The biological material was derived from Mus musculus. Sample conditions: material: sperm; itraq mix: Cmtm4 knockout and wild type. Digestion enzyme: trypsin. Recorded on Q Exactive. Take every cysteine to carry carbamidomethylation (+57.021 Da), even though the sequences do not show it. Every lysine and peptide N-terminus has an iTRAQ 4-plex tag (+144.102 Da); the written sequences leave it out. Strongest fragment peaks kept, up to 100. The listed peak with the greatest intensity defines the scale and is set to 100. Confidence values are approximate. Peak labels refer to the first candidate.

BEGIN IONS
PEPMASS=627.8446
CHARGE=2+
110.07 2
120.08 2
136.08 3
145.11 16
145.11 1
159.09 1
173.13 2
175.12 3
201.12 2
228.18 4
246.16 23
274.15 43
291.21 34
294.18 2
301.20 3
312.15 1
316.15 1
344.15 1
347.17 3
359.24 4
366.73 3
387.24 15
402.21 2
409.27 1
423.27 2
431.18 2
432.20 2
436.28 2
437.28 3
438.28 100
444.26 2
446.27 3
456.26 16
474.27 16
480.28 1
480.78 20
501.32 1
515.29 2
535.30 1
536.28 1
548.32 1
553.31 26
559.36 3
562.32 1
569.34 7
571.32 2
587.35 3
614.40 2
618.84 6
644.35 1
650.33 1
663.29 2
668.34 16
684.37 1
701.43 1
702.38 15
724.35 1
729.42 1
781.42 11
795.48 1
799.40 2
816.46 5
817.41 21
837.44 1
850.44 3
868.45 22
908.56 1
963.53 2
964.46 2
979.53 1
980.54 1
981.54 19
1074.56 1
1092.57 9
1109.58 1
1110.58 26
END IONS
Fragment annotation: {"Imm-F": 120.08, "tag ion": 145.11, "internal-LS-28": 173.13, "internal-LS": 201.12, "a1": 246.16, "b1": 274.15, "y1": 291.21, "internal-SLD": 316.15, "internal-LDD": 344.15, "a2": 359.24, "b2": 387.24, "internal-SLDD": 431.18, "y2": 438.28, "a3": 446.27, "b3-18": 456.26, "b3": 474.27, "y3-18": 535.30, "y3-17": 536.28, "y3": 553.31, "a4": 559.36, "b4-18": 569.34, "b4": 587.35, "parent-18(2+)": 618.84, "y4-18": 650.33, "y4": 668.34, "b5-18": 684.37, "b5": 702.38, "y5": 781.42, "b6-18": 799.40, "b6": 817.41, "y6-18": 850.44, "y6": 868.45, "y7-18": 963.53, "y7": 981.54}
Leading candidate: ELSLDDFK (prob. 0.99)
Precursor mass error: -0.0 ppm
Matched intensity: 78%
Cleavages seen: 7 of 7
Measured neutral mass: 1253.675 Da
Order not fixed by the main ion series: none